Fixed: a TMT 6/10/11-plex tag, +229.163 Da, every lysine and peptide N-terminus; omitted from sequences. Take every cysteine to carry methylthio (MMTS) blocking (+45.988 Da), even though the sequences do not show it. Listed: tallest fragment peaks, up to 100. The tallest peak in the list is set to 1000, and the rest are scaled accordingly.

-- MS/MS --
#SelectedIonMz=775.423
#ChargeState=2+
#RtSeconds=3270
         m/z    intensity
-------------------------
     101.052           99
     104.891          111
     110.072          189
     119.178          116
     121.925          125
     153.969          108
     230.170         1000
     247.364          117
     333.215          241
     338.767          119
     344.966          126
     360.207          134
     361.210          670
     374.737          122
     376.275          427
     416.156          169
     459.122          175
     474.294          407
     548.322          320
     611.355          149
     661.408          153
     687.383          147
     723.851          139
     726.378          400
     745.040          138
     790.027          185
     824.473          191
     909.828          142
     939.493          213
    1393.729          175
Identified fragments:
110.072 Imm-H
230.170 intact tag
333.215 a1
361.210 b1
376.275 y1
416.156 internal HDY
474.294 b2
548.322 y3
611.355 b3
661.408 y4
726.378 b4
824.473 y5
939.493 y6
First choice: MLHDYIGDK, probability 90%
Chemical formula: C64[13C]8H114N14[15N]2O19S
Matched intensity: 67%
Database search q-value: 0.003
Source protein: Aminopeptidase (NPEPPS, G1U2R2)
Neutral mass: 1548.831 Da
Residues whose order the peaks leave open: G7-D8

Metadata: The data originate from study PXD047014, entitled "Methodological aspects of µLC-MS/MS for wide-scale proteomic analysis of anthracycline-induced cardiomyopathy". The sample is from Oryctolagus cuniculus. Recorded for this sample: strain: New Zealand White; material: left ventricular myocardium; tmt channels: daunorubicin-treated and saline control, 3 animals each. Digested with trypsin. The measurements used Q Exactive as the mass spectrometer and HCD for fragmentation.